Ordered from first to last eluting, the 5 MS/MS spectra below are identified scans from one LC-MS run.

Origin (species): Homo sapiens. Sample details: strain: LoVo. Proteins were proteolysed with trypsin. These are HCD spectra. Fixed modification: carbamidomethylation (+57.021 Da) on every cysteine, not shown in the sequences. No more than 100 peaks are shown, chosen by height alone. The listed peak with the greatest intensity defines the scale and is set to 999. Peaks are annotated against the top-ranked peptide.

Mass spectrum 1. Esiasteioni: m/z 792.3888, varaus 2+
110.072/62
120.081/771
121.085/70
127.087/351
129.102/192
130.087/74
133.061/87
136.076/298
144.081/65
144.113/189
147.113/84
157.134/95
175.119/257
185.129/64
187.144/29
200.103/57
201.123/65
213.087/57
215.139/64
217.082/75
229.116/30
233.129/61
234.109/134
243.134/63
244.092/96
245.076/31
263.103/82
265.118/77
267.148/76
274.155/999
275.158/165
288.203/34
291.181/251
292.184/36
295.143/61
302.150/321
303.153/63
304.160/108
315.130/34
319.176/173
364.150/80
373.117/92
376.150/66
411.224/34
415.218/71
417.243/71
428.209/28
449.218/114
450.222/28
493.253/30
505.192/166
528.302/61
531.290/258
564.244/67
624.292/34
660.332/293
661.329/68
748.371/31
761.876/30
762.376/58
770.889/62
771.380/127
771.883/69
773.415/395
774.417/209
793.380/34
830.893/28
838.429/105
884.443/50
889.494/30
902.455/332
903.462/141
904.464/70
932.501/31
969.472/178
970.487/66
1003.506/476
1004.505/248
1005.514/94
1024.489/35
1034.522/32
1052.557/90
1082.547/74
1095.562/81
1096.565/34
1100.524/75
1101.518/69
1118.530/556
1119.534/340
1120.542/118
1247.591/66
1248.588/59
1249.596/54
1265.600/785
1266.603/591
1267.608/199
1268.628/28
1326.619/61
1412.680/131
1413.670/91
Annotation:
120.081: imm(F)
121.085: imm(F) M+1
144.113: a1
175.119: y1
215.139: internal-EL-CO
217.082: internal-DT
243.134: internal-EL
244.092: internal-EN
263.103: internal-FD
267.148: internal-FF-CO
291.181: a2
292.184: a2 M+1
295.143: internal-FF
302.150: b2-NH3
303.153: b2-NH3 M+1
304.160: y2
319.176: b2
364.150: internal-FDT
417.243: y3
449.218: b3-NH3
450.222: b3-NH3 M+1
493.253: y8-H2O(2+)
531.290: y4
564.244: b4-NH3
624.292: y10-H2O(2+)
660.332: y5
661.329: y5 M+1
773.415: y6
774.417: y6 M+1
884.443: y7-H2O
902.455: y7
903.462: y7 M+1
904.464: y7 M+2
1003.506: y8
1004.505: y8 M+1
1005.514: y8 M+2
1100.524: y9-H2O
1101.518: y9-H2O M+1
1118.530: y9
1119.534: y9 M+1
1120.542: y9 M+2
1247.591: y10-H2O
1248.588: y10-H2O M+1
1249.596: y10-H2O M+2
1265.600: y10
1266.603: y10 M+1
1267.608: y10 M+2
1412.680: y11
Best hit: (+43.01)-KFFDTELENLER
Match probability: 95%

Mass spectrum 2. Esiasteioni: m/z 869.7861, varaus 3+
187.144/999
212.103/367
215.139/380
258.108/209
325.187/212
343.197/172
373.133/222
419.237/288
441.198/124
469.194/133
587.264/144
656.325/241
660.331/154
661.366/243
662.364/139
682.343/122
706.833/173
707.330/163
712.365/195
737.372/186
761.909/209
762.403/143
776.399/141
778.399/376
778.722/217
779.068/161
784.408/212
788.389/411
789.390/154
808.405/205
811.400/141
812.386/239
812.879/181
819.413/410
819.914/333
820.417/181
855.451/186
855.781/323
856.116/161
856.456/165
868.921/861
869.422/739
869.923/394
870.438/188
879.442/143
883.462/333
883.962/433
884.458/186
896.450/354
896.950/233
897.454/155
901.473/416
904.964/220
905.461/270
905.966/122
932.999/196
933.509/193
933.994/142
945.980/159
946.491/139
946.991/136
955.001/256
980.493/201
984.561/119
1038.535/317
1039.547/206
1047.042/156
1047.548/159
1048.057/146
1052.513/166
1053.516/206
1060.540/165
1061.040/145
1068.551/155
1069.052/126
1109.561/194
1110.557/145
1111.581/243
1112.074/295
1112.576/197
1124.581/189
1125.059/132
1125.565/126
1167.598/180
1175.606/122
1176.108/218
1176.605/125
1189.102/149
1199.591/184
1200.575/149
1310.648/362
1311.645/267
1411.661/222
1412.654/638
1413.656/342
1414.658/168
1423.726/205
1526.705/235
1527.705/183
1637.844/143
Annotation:
187.144: a2
215.139: b2
258.108: internal-QE
325.187: b3-H2O
343.197: b3
373.133: internal-QED
587.264: b5
660.331: y5
682.343: b6-H2O
712.365: y12(2+)
761.909: y13(2+)
776.399: b14-H2O(2+)
788.389: y6
789.390: y6 M+1
819.413: y14(2+)
819.914: y14(2+) M+1
820.417: y14(2+) M+2
883.462: y7-H2O
884.458: y7-H2O M+1
896.450: y15-NH3(2+)
896.950: y15-NH3(2+) M+1
897.454: y15-NH3(2+) M+2
901.473: y7
904.964: y15(2+)
905.461: y15(2+) M+1
905.966: y15(2+) M+2
945.980: y16-NH3(2+)
1038.535: y8
1039.547: y8 M+1
1068.551: y18(2+)
1069.052: y18(2+) M+1
1109.561: y9
1110.557: y9 M+1
1167.598: b10-NH3
1310.648: y11
1311.645: y11 M+1
1423.726: y12
1637.844: y14
Best hit: TLQEDLVK(+43.01)DVLSNAHIQNELER
Match probability: 99%

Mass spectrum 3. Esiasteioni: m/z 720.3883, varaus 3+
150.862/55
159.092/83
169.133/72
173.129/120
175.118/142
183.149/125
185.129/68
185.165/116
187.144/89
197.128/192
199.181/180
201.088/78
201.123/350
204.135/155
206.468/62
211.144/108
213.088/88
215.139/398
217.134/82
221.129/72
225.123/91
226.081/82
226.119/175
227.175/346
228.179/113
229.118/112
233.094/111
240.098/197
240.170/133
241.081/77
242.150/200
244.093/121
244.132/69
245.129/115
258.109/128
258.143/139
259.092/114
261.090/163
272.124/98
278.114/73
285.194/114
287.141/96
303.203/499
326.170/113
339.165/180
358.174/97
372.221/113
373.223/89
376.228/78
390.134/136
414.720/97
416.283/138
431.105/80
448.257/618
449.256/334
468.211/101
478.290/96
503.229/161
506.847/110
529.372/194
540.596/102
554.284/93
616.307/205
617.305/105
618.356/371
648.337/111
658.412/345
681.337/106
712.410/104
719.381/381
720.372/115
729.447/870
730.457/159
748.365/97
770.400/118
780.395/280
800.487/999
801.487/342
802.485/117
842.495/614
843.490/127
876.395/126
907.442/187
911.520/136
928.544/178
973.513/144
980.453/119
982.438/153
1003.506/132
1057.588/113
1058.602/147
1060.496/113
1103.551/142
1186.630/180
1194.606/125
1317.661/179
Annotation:
199.181: a2
227.175: b2
228.179: b2 M+1
242.150: internal-GAI
272.124: internal-AAE
285.194: y3-H2O
303.203: y3
390.134: internal-MEE
416.283: y4
529.372: y5
658.412: y6
729.447: y7
730.457: y7 M+1
800.487: y8
801.487: y8 M+1
802.485: y8 M+2
911.520: y9-NH3
928.544: y9
973.513: b9
1057.588: y10
1186.630: y11
1317.661: y12
Best hit: ILLCTGAIMEEQAAELLGVK
Match probability: 99%

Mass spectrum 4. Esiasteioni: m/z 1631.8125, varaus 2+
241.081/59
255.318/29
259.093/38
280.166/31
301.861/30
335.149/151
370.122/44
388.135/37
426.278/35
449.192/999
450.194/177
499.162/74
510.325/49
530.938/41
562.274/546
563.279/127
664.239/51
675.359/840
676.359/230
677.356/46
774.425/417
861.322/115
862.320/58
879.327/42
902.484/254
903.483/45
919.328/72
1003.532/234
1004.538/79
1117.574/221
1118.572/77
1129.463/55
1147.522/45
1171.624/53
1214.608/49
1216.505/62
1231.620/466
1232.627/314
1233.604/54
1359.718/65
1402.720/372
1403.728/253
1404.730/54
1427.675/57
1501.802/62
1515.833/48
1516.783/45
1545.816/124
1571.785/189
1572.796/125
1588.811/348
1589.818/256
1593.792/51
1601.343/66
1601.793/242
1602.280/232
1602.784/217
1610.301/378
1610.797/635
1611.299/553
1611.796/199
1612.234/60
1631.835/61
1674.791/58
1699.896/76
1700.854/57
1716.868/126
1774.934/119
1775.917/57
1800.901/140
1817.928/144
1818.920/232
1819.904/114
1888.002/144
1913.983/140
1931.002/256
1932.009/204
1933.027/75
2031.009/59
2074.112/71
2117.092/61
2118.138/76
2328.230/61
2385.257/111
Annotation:
241.081: b2-H2O
259.093: b2
335.149: y2
370.122: b3-H2O
388.135: b3
449.192: y3
450.194: y3 M+1
499.162: b4-H2O
510.325: internal-PLSVL
562.274: y4
563.279: y4 M+1
664.239: b5
675.359: y5
676.359: y5 M+1
677.356: y5 M+2
774.425: y6
861.322: b7-H2O
862.320: b7-H2O M+1
879.327: b7
902.484: y7
903.483: y7 M+1
919.328: b8-NH3
1003.532: y8
1004.538: y8 M+1
1117.574: y9
1118.572: y9 M+1
1129.463: b10-NH3
1214.608: y10-NH3
1216.505: b11-NH3
1231.620: y10
1232.627: y10 M+1
1402.720: y11
1403.728: y11 M+1
1404.730: y11 M+2
1427.675: b13-H2O
1501.802: y12
1571.785: y13-NH3
1572.796: y13-NH3 M+1
1588.811: y13
1589.818: y13 M+1
1674.791: b15
1716.868: y14
1800.901: y15-NH3
1817.928: y15
1818.920: y15 M+1
1913.983: y16-NH3
1931.002: y16
1932.009: y16 M+1
1933.027: y16 M+2
2117.092: y18
Best hit: EEEEFNTGPLSVLTQSVK(+43.01)NNTQVLINCR
Match probability: 99%

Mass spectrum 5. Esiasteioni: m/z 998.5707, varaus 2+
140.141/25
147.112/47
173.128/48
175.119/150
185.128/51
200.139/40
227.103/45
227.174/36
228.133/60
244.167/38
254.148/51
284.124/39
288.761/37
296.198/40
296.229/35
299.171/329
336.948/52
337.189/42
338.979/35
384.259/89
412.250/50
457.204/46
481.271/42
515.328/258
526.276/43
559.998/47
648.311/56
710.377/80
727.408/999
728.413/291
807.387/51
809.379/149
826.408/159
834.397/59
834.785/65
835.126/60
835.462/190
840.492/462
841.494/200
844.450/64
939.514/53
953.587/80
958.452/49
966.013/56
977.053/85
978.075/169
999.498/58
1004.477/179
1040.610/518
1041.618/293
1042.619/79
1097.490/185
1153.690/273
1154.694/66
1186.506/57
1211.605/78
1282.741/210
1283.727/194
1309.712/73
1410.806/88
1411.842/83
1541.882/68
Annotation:
175.119: y1
200.139: a2
227.174: internal-LL
228.133: b2
299.171: internal-ANI
384.259: y3-NH3
515.328: y4
710.377: y6-NH3
727.408: y6
728.413: y6 M+1
826.408: b7-NH3
840.492: y7
841.494: y7 M+1
953.587: y8
1040.610: y9
1041.618: y9 M+1
1042.619: y9 M+2
1153.690: y10
1154.694: y10 M+1
1282.741: y11
1541.882: y13
Best hit: (+43.01)-LANIMKEISLLPDNLLR
Match probability: 98%